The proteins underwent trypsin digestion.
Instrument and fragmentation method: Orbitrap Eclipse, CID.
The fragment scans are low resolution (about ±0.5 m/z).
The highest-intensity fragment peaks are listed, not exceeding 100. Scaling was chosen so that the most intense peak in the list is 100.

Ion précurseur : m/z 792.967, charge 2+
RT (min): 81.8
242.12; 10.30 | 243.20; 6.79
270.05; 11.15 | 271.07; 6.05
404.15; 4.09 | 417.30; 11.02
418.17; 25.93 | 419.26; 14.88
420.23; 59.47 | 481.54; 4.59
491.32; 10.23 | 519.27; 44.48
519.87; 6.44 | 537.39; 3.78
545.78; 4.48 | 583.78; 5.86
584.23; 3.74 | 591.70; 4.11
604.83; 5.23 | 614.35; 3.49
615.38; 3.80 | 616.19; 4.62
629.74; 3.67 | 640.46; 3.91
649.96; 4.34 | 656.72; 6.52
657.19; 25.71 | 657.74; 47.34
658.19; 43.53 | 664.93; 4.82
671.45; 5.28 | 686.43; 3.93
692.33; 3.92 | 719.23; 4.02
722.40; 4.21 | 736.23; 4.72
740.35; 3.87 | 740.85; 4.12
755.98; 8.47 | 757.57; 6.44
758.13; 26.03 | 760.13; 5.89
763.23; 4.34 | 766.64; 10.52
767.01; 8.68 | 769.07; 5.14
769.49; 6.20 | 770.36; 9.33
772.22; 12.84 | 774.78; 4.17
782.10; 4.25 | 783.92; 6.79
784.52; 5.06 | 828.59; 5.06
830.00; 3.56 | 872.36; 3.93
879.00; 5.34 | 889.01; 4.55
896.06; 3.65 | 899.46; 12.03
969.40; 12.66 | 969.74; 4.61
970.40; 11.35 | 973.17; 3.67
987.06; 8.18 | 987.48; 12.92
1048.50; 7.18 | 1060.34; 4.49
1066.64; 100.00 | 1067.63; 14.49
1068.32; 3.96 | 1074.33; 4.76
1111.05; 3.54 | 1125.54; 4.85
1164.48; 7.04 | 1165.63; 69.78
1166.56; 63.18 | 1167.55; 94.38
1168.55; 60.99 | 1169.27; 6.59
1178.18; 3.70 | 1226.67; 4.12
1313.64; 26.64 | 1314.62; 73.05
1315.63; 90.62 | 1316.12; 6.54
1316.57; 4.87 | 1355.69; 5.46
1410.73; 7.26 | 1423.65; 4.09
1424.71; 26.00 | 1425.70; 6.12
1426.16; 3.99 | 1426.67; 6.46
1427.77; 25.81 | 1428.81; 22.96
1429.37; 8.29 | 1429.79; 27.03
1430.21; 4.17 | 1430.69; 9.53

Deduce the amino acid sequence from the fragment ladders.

The precursor appears at m/z 792.967 with charge 2+; its neutral mass is 1583.919 Da.

For the y series, read from the C-terminus and start from water plus a proton (19.018):
y 686.43: +667.41 = an unread stretch
y 969.40: +282.97 = a gap, perhaps P + W
y 1066.64: +97.24 = P
y 1165.63: +98.99 = V
Whole peptide (MH+) minus the last y ion: 419.30 = D with the terminal +304.21

From the N-terminus, the b series, with one proton (1.007) as its origin:
b1 420.23: +419.22 = D with the terminal +304.21
b2 519.27: +99.04 = V
b 770.36: +251.09 = a gap, perhaps H + N
b 899.46: +129.10 = E
b 1125.54: +226.08 = a gap, perhaps E + P, or L/I + L/I
b 1226.67: +101.13 = T
b 1410.73: +184.06 = a gap, perhaps A + L/I, or P + S
Interval from the last b ion to the full peptide (MH+ less H2O): 156.19 = R

Across the two ladders, b 770.36 to the complement of y 969.40: 153.83 = a gap, perhaps G + P

Result: (+304.21)-DVP(153.83 Da)E(226.08 Da)T(184.06 Da)R, incomplete where a mass is shown.

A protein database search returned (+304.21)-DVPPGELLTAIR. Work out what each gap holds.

- PG: calculated 154.074, observed 153.83
- LL: calculated 226.168, observed 226.08
- AI: calculated 184.121, observed 184.06
Peptide mass: 1583.921 Da (calculated).

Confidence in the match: 99%
Peak assignments:
m/z 420.23: b1
m/z 491.32: a2
m/z 519.27: b2
m/z 686.43: y6
m/z 770.36: b5
m/z 783.92: precursor-H2O 2+
m/z 899.46: b6
m/z 969.40: y9
m/z 1048.50: y10-H2O
m/z 1066.64: y10
m/z 1067.63: y10 13C
m/z 1125.54: b8
m/z 1165.63: y11
m/z 1166.56: y11 13C
m/z 1226.67: b9
m/z 1410.73: b11